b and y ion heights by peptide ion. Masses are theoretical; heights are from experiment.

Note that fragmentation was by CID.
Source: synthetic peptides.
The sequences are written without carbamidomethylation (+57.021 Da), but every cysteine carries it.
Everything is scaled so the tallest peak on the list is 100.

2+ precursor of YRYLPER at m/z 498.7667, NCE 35
833.463 [1] [y6]
822.414 [100] [b6]
693.372 [4] [b5]
677.362 [84] [y5]
596.319 [55] [b4]
514.298 [24] [y4]
483.235 [12] [b3]
417.235 [9] [y6++]
411.711 [1] [b6++]
401.214 [36] [y3]
347.190 [3] [b5++]
339.184 [1] [y5++]
320.172 [21] [b2]
304.162 [6] [y2]
298.663 [1] [b4++]
175.119 [44] [y1]

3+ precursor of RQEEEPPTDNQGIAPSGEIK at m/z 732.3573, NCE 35
1565.719 [1] [b14]
1494.682 [1] [b13]
1426.717 [1] [y14]
1381.598 [1] [b12]
1329.664 [1] [y13]
1324.576 [1] [b11]
1228.617 [2] [y12]
1196.518 [3] [b10]
1113.590 [3] [y11]
1082.475 [6] [b9]
1024.980 [6] [b19++]
999.547 [4] [y10]
968.438 [11] [b18++]
967.448 [7] [b8]
955.953 [1] [y18++]
903.916 [2] [b17++]
891.431 [2] [y17++]
875.406 [4] [b16++]
871.488 [47] [y9]
866.400 [1] [b7]
831.890 [2] [b15++]
826.910 [3] [y16++]
814.467 [13] [y8]
783.363 [77] [b14++]
769.348 [3] [b6]
762.389 [71] [y15++]
747.845 [53] [b13++]
713.862 [7] [y14++]
701.383 [100] [y7]
691.303 [26] [b12++]
672.295 [62] [b5]
665.336 [3] [y13++]
662.792 [61] [b11++]
630.346 [58] [y6]
614.812 [2] [y12++]
598.763 [8] [b10++]
557.299 [5] [y11++]
543.252 [5] [b4]
541.741 [2] [b9++]
533.293 [2] [y5]
500.277 [3] [y10++]
484.228 [3] [b8++]
446.261 [2] [y4]
436.248 [1] [y9++]
433.704 [1] [b7++]
414.210 [2] [b3]
407.737 [1] [y8++]
389.239 [1] [y3]
385.177 [2] [b6++]
351.195 [1] [y7++]
285.167 [1] [b2]
272.130 [1] [b4++]
267.150 [1] [y5++]
260.197 [3] [y2]

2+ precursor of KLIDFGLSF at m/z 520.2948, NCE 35
874.503 [69] [b8]
798.403 [5] [y7]
787.471 [100] [b7]
685.319 [31] [y6]
674.387 [4] [b6]
617.366 [27] [b5]
570.292 [14] [y5]
470.297 [19] [b4]
437.755 [12] [b8++]
423.224 [18] [y4]
394.239 [1] [b7++]
366.202 [2] [y3]
355.270 [37] [b3]
309.186 [1] [b5++]
253.118 [71] [y2]
242.186 [11] [b2]
166.086 [25] [y1]

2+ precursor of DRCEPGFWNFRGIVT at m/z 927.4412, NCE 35
1734.817 [1] [b14]
1635.749 [1] [b13]
1582.747 [2] [y13]
1522.664 [1] [b12]
1465.643 [1] [b11]
1422.716 [2] [y12]
1309.542 [2] [b10]
1293.674 [29] [y11]
1196.621 [1] [y10]
1162.474 [2] [b9]
1139.600 [1] [y9]
1048.431 [3] [b8]
992.531 [3] [y8]
869.928 [100] [y14++]
867.912 [10] [b14++]
862.351 [5] [b7]
818.378 [4] [b13++]
806.452 [2] [y7]
761.836 [2] [b12++]
733.325 [6] [b11++]
715.283 [1] [b6]
711.862 [1] [y12++]
692.409 [2] [y6]
658.261 [1] [b5]
655.275 [1] [b10++]
647.341 [1] [y11++]
581.740 [1] [b9++]
570.303 [1] [y9++]
561.209 [13] [b4]
545.341 [1] [y5]
524.719 [1] [b8++]
432.166 [1] [b3]
389.239 [1] [y4]
332.218 [1] [y3]
272.135 [1] [b2]

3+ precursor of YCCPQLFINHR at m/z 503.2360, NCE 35
1196.523 [1] [b9]
1082.480 [1] [b8]
1024.569 [1] [y8]
969.396 [3] [b7]
927.516 [1] [y7]
822.327 [9] [b6]
799.457 [4] [y6]
709.243 [8] [b5]
686.373 [13] [y5]
672.819 [29] [y10++]
667.294 [1] [b10++]
592.803 [100] [y9++]
581.185 [1] [b4]
539.305 [14] [y4]
512.788 [13] [y8++]
484.132 [8] [b3]
464.262 [3] [y7++]
426.221 [11] [y3]
400.232 [3] [y6++]
343.690 [6] [y5++]
324.101 [13] [b2]
312.178 [2] [y2]
270.156 [2] [y4++]
175.119 [2] [y1]
156.593 [1] [y2++]

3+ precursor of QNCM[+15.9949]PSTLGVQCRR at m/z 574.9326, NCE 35
1104.481 [1] [b10]
1076.563 [1] [y9]
1005.413 [1] [b9]
989.531 [1] [y8]
948.391 [1] [b8]
888.483 [1] [y7]
835.307 [2] [b7]
797.866 [5] [y13++]
775.399 [2] [y6]
774.839 [2] [b13++]
740.845 [24] [y12++]
718.378 [1] [y5]
660.829 [27] [y11++]
647.228 [1] [b5]
619.309 [3] [y4]
587.311 [100] [y10++]
550.175 [3] [b4]
538.785 [8] [y9++]
495.269 [7] [y8++]
491.251 [1] [y3]
444.745 [5] [y7++]
403.139 [1] [b3]
388.203 [6] [y6++]
331.220 [1] [y2]
310.158 [2] [y4++]
246.129 [1] [y3++]
243.109 [3] [b2]
175.119 [1] [y1]
166.114 [1] [y2++]

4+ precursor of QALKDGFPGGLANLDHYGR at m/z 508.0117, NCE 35
1155.616 [1] [b12]
1115.559 [1] [y10]
1058.538 [1] [y9]
971.495 [1] [b10]
945.454 [1] [y8]
915.468 [1] [y17++]
914.473 [1] [b9]
899.450 [1] [b17++]
874.417 [1] [y7]
857.452 [1] [b8]
794.879 [1] [y15++]
760.399 [4] [b7]
760.374 [4] [y6]
749.388 [1] [b15++]
737.365 [1] [y14++]
708.855 [1] [y13++]
647.290 [2] [y5]
635.333 [20] [b13++]
635.320 [20] [y12++]
634.327 [1] [y18+++]
613.330 [1] [b6]
610.648 [5] [y17+++]
586.794 [14] [y11++]
572.953 [1] [y16+++]
558.283 [6] [y10++]
556.309 [1] [b5]
545.614 [1] [b16+++]
532.263 [2] [y4]
529.773 [2] [y9++]
491.913 [4] [y14+++]
486.251 [9] [b10++]
473.230 [6] [y8++]
457.740 [10] [b9++]
441.282 [1] [b4]
437.712 [1] [y7++]
429.229 [1] [b8++]
423.883 [100] [y12+++]
395.204 [2] [y3]
391.532 [1] [y11+++]
380.703 [2] [b7++]
380.690 [2] [y6++]
372.525 [3] [y10+++]
353.517 [1] [y9+++]
324.148 [1] [y5++]
313.187 [1] [b3]
307.169 [1] [b6++]
292.144 [1] [y7+++]
278.658 [1] [b5++]
266.635 [3] [y4++]
254.129 [1] [y6+++]
232.140 [1] [y2]
221.145 [1] [b4++]
216.435 [1] [y5+++]
200.103 [1] [b2]
198.106 [1] [y3++]
178.092 [1] [y4+++]
175.119 [1] [y1]